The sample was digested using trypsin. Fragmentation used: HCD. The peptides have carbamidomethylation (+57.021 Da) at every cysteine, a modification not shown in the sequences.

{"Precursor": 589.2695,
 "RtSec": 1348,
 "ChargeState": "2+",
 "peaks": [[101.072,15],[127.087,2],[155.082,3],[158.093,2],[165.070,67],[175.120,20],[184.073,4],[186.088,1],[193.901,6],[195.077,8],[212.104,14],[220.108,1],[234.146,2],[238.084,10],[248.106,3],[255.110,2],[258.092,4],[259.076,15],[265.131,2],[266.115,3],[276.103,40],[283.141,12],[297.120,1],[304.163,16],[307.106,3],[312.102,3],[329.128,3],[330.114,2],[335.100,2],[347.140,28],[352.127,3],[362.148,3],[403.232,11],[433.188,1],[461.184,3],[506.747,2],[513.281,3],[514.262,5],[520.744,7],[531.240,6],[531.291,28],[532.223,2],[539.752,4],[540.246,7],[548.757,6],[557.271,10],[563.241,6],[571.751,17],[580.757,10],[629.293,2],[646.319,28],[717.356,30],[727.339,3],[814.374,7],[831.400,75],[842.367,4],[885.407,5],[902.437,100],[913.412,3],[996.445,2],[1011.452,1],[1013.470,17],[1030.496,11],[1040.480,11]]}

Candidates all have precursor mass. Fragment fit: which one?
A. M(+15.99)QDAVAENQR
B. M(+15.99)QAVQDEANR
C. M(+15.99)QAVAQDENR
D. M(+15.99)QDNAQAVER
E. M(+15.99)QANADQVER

E
Counting the matched b and y ions gives 4 for A, 6 for B, 6 for C, 6 for D and 13 for E.

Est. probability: 0.99
Interpreted peaks: immonium Q at 101.072 | y1-17 at 158.093 | y1 at 175.120 | int AN at 186.088 | b2-64 at 212.104 | a2 at 248.106 | b2-18 at 258.092 | b2-17 at 259.076 | b2 at 276.103 | b3-64 at 283.141 | y2 at 304.163 | b3-18 at 329.128 | b3-17 at 330.114 | b3 at 347.140 | y3 at 403.232 | a4 at 433.188 | b4 at 461.184 | y9-18^2+ at 506.747 | y4-18 at 513.281 | y4-17 at 514.262 | y4 at 531.291 | b5 at 532.223 | precursor-64^2+ at 557.271 | precursor-17^2+ at 580.757 | y5-17 at 629.293 | y5 at 646.319 | y6 at 717.356 | y7-17 at 814.374 | y7 at 831.400 | y8-17 at 885.407 | y8 at 902.437 | y9-17 at 1013.470 | y9 at 1030.496